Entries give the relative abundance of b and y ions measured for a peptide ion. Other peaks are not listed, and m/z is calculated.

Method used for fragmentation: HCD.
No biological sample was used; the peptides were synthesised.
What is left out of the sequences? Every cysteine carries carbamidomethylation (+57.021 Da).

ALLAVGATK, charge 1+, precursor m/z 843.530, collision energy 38
147.113 16 y1
185.128 71 b2
248.160 29 y2
298.213 100 b3
319.198 14 y3
369.250 33 b4
376.219 47 y4
468.318 1 b5
475.287 22 y5
525.340 3 b6
546.325 13 y6
659.409 4 y7

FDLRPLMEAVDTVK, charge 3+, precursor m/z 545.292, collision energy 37
147.113 100 y1
246.181 36 y2
263.103 38 b2
266.648 10 b4^2
315.174 24 b5^2
347.229 56 y3
371.716 10 b6^2
437.236 12 b7^2
462.256 66 y4
532.288 43 b4
537.276 7 b9^2
561.324 50 y5
629.341 7 b5
629.845 10 y11^2
632.361 54 y6
686.387 61 y12^2
742.425 78 b6
743.900 46 y13^2
761.404 48 y7
873.465 28 b7
892.444 19 y8
1002.508 23 b8
1073.545 9 b9
1102.581 18 y10

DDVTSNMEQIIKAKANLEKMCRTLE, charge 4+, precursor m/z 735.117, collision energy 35
148.060 12 y1
231.061 100 b2
261.145 4 y2
330.130 35 b3
405.186 1 y6^2
431.177 23 b4
469.233 11 y7^2
518.209 2 b5
518.293 5 y4
533.755 3 y8^2
564.636 2 y14^3
602.331 2 y15^3
640.025 3 y16^3
647.318 5 y10^2
678.324 15 y5
682.711 5 y17^3
682.837 9 y11^2
725.726 11 y18^3
746.884 10 y12^2
769.406 16 y19^3
782.403 20 y13^2
807.420 23 y20^3
809.364 22 y6
836.431 44 y21^3
846.450 29 y14^2
859.426 5 b22^3
870.113 58 y22^3
902.992 28 y15^2
937.459 16 y7
959.534 17 y16^2
1023.564 15 y17^2
1066.502 10 y8
1088.085 18 y18^2
1153.605 8 y19^2
1179.586 3 y9
1210.627 4 y20^2
1254.143 2 y21^2
1293.629 3 y10
1364.666 2 y11

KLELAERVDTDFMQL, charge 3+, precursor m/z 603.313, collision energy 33
132.102 42 y1
242.186 5 b2
260.160 11 y2
371.229 4 b3
391.201 1 y3
420.751 1 b7^2
470.285 2 b8^2
484.313 3 b4
527.798 7 b9^2
555.350 2 b5
578.322 4 b10^2
635.836 100 b11^2
709.370 62 b12^2
774.890 10 b13^2
838.919 3 b14^2
840.494 2 b7
939.562 1 b8
1054.589 1 b9
1270.664 6 b11

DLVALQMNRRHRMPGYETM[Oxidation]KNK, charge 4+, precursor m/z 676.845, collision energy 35
147.113 100 y1
229.118 91 b2
261.156 65 y2
328.187 16 b3
389.251 11 y3
399.224 15 b4
521.279 7 b9^2
645.325 12 y15^3
667.859 11 b11^2
766.376 36 y6
772.710 15 b19^3
793.065 18 y19^3
815.408 42 b20^3
826.088 13 y20^3
832.411 54 y13^2
853.423 18 b21^3

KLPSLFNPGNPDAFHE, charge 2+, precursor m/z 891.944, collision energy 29
148.060 2 y1
242.186 10 b2
285.119 64 y2
426.271 2 b4
432.188 15 y3
492.215 4 y9^2
503.225 17 y4
539.355 5 b5
549.236 2 y10^2
618.252 2 y5
676.354 4 b13^2
679.312 2 y12^2
686.424 8 b6
715.305 52 y6
771.355 92 y14^2
800.466 16 b7
818.418 10 b15^2
827.897 13 y15^2
829.348 6 y7
886.369 13 y8
954.541 2 b9
983.422 100 y9
1068.584 11 b10
1097.465 27 y10
1244.533 20 y11
1280.663 4 b12
1351.700 3 b13
1357.617 4 y12
1444.649 3 y13
1498.769 5 b14
1541.702 8 y14

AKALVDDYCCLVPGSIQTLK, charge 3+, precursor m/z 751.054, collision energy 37
147.113 10 y1
200.139 10 b2
260.197 5 y2
271.176 3 b3
357.195 1 b7^2
361.245 9 y3
384.261 6 b4
422.250 31 y8^2
438.727 1 b8^2
483.329 10 b5
489.303 14 y4
598.356 4 b6
602.387 5 y5
689.419 8 y6
713.383 14 b7
746.441 18 y7
843.493 100 y8
876.446 8 b8
942.562 6 y9
1036.477 5 b9
1196.507 8 b10
1309.592 5 b11

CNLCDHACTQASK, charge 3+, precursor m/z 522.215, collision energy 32
147.113 80 y1
234.145 51 y2
275.081 32 b2
305.182 14 y3
451.711 38 y8^2
509.225 42 y9^2
534.288 27 y5
589.240 100 y10^2
645.782 86 y11^2
694.319 66 y6
702.803 35 y12^2
765.356 49 y7
902.415 13 y8

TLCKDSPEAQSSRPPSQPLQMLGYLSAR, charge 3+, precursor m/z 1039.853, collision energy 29
175.119 4 y1
215.139 2 b2
375.170 2 b3
503.265 2 b4
618.292 5 b5
705.324 3 b6
829.440 2 y15^2
994.523 4 y18^2
1040.510 100 b19^2
1058.552 3 y19^2
1094.071 4 y20^2
1207.118 12 y22^2
1250.634 12 y23^2
1308.148 8 y24^2
1372.195 3 y25^2

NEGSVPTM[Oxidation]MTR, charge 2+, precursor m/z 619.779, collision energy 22
175.119 7 y1
244.093 18 b2
301.114 4 b3
376.675 2 y6^2
388.146 11 b4
487.215 11 b5
554.242 2 y4
752.343 100 y6
851.411 12 y7
938.443 6 y8
995.465 23 y9